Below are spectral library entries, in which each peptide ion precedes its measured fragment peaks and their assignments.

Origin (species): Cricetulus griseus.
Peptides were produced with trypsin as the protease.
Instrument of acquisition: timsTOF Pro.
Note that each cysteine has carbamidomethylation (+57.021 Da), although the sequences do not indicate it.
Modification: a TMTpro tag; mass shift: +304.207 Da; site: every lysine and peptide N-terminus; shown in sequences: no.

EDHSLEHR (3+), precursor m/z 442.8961
1187.57 : 13; 933.43 : 12; 752.34 : 13; 686.34 : 21 [b3]; 641.34 : 45 [y5]; 554.30 : 30 [y4];
549.28 : 69 [b2]; 540.23 : 13; 498.21 : 20; 434.26 : 26 [b1]; 406.18 : 14; 359.16 : 47;
349.16 : 89; 329.17 : 26; 315.17 : 29; 311.15 : 71; 303.16 : 44; 267.29 : 328;
265.28 : 264; 261.27 : 270; 259.26 : 268; 255.25 : 260; 253.24 : 207; 251.25 : 102;
231.13 : 57; 223.17 : 68; 207.09 : 44; 197.10 : 20; 192.05 : 19; 190.08 : 20;
179.10 : 18; 176.09 : 57; 173.13 : 57; 162.10 : 33; 155.09 : 26; 138.07 : 46;
136.06 : 66; 114.06 : 35; 111.07 : 39; 110.07 : 1000 [imm H]
Confidence: 98%

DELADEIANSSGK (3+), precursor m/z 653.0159
977.48 : 428 [b6]; 949.47 : 73 [a6]; 867.48 : 44 [y6]; 851.43 : 67; 848.43 : 374 [b5]; 796.45 : 142 [y5];
779.41 : 30; 762.43 : 33; 733.41 : 189 [b4]; 715.39 : 29 [b4-H2O]; 682.40 : 113 [y4]; 662.37 : 308 [b3];
634.37 : 38 [a3]; 598.39 : 38; 595.38 : 174 [y3]; 549.28 : 263 [b2]; 508.34 : 231 [y2]; 451.32 : 82 [y1];
420.24 : 67 [b1]; 393.24 : 30; 369.11 : 53; 367.21 : 38; 349.23 : 26; 339.17 : 42;
317.15 : 35; 277.13 : 30; 267.29 : 840; 263.28 : 1000; 261.27 : 920; 257.26 : 643;
255.25 : 696; 253.24 : 600; 231.05 : 27; 203.10 : 50; 193.09 : 29; 169.06 : 35;
157.10 : 114; 141.07 : 123; 136.06 : 51; 110.07 : 86
Confidence: 99%

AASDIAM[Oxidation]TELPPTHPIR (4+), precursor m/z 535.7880
817.47 : 922 [y7]; 800.44 : 85 [y7-NH3]; 762.43 : 93 [b5]; 720.42 : 462 [y6]; 702.40 : 88 [y6-H2O]; 649.35 : 1000 [b4];
623.36 : 147 [y5]; 577.35 : 122; 522.32 : 156 [y4]; 385.26 : 141 [y3]; 376.25 : 115 [b1]; 368.23 : 117 [y3-NH3];
335.18 : 316; 333.16 : 247; 323.20 : 101; 317.17 : 145; 313.20 : 241; 311.22 : 153;
279.14 : 248; 267.29 : 950; 265.28 : 797; 261.27 : 763; 259.26 : 878; 255.25 : 906;
251.25 : 816; 249.11 : 140; 229.15 : 128; 223.13 : 131; 213.08 : 83; 203.10 : 119;
195.11 : 106; 185.10 : 219; 183.15 : 152; 175.12 : 307; 141.07 : 164; 138.06 : 612;
136.07 : 237; 122.07 : 178; 116.06 : 125; 110.07 : 983 [imm H]
Confidence: 99%

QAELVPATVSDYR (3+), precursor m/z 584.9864
908.45 : 171 [y8]; 811.39 : 207 [y7]; 746.43 : 413 [b4]; 744.45 : 61; 718.44 : 71 [a4]; 695.35 : 59;
691.39 : 140; 676.35 : 167; 673.38 : 183; 633.35 : 674 [b3]; 632.40 : 75; 631.30 : 58;
619.34 : 65; 614.84 : 86; 606.36 : 77; 558.83 : 75; 504.31 : 63 [b2]; 433.27 : 231 [b1];
380.20 : 61; 361.18 : 67; 315.19 : 73; 313.20 : 91; 281.20 : 190; 265.29 : 528;
261.27 : 643; 259.26 : 622; 255.25 : 1000; 251.25 : 657; 239.16 : 100; 229.12 : 153;
227.12 : 72; 175.12 : 189 [y1]; 173.12 : 113; 169.10 : 171; 142.09 : 72; 140.08 : 134;
136.08 : 361 [imm Y]; 121.08 : 59; 116.07 : 72; 110.07 : 162
Confidence: 99%